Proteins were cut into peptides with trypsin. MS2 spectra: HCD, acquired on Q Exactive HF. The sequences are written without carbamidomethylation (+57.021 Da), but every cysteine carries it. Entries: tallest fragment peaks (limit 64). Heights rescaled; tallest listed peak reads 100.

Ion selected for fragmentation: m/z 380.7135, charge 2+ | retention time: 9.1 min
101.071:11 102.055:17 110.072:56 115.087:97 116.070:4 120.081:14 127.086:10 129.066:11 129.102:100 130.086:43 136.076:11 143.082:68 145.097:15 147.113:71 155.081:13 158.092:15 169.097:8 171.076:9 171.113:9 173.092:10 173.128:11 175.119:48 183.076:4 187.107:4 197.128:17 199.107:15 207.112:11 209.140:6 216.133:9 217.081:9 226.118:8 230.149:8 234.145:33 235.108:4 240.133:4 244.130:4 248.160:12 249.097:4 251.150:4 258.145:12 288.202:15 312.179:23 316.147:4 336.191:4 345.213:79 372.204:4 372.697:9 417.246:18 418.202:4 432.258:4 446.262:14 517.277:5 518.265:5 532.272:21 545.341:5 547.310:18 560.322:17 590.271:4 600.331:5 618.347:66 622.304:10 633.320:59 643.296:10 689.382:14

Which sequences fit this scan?
AAATTPTK
Probability correct: 99%

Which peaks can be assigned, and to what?
147.11: y(1), 248.16: y(2), 345.21: y(3), 446.26: y(4), 547.31: y(5), 618.35: y(6), 689.38: y(7), 143.08: b(2), 129.10: y(1)-H2O, 130.09: y(1)-NH3, 230.15: y(2)-H2O, 600.33: y(6)-H2O, 336.19: y(7)-H2O^2+, 115.09: a(2), 372.20: prec-NH3^2+, 145.10: int AT-CO, 155.08: int AT-H2O, 171.11: int TP-CO, 173.09: int AT, 199.11: int TP, 226.12: int AAT-H2O, 244.13: int AAT

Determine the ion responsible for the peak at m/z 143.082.
What appears at m/z 143.082 is b(2), namely the first 2 residues (AA), charge 1+.